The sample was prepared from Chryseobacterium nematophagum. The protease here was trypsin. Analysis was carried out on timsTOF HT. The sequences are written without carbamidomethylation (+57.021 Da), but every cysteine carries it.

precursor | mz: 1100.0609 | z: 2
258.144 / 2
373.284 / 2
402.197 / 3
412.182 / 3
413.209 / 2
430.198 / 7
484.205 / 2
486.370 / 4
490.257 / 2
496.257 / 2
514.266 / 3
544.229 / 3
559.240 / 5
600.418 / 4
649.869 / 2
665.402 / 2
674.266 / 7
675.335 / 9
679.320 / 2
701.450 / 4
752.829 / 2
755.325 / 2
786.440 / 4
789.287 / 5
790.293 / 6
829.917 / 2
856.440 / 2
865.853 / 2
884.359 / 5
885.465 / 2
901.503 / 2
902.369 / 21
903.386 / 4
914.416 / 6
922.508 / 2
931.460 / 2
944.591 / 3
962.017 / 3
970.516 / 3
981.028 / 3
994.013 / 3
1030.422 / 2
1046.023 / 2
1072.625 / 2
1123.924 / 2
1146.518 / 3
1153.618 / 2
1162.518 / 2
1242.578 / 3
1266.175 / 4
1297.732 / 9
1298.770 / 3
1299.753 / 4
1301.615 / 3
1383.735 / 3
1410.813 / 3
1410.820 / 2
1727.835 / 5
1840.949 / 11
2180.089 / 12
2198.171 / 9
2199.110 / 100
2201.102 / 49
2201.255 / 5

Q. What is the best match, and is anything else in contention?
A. N(deam)GSVAEDDLPQEELTNIILK (confidence 98%)

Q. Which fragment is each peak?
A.
y3+ 373.28
y4+ 486.37
y5+ 600.42
y6+ 701.45
y9+ 1072.63
y11+ 1297.73
y12+ 1410.82
y15++ 885.47
y16+ 1840.95
y17++ 970.52
b5+ 430.20
b6+ 559.24
b7+ 674.27
b8+ 789.29
b9+ 902.37
y17-NH3++ 962.02
b5-H2O+ 412.18
b9-H2O+ 884.36
a5+ 402.20
parent+ 2199.11
SVA internal 258.14
PQEE internal 484.21

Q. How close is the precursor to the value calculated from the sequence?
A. Calculated m/z: 1100.0550; error: +5.4 ppm.